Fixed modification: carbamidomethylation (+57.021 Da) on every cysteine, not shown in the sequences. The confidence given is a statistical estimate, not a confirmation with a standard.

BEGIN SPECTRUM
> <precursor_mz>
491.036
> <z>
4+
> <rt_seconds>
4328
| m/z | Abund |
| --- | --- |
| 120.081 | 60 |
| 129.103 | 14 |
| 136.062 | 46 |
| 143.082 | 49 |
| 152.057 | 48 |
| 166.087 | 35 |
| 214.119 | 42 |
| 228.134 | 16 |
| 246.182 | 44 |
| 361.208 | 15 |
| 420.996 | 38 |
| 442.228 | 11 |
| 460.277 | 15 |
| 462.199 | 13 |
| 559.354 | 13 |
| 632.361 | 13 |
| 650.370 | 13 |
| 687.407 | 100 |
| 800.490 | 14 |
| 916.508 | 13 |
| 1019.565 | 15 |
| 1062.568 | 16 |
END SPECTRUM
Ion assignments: 246.182 y2, 361.208 y3, 460.277 y4, 559.354 y5, 687.407 y7, 800.490 y8, 143.082 b2, 214.119 b3, 1062.568 b12, 129.103 y1-H2O, 916.508 b11-H2O, 228.134 internal QV
Candidate peptides:
- AAAAGAIGHITQVIGAVVDVK | 90%
Modified residues: none
Calculated mass: 1960.1106 Da
Share of listed intensity explained: 55%
Backbone bonds with an ion: 9 of 20
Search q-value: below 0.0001
Protein match: ATP synthase subunit beta (atpD, Q57B88)
Organism: Brucella abortus
Measured neutral mass: 1960.115 Da

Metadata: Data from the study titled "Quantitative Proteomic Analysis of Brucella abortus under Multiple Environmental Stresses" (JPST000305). This sample is of Brucella abortus origin. The sample: strain: 104-M; material: cells. Digestion: trypsin. The instrument used was Q Exactive.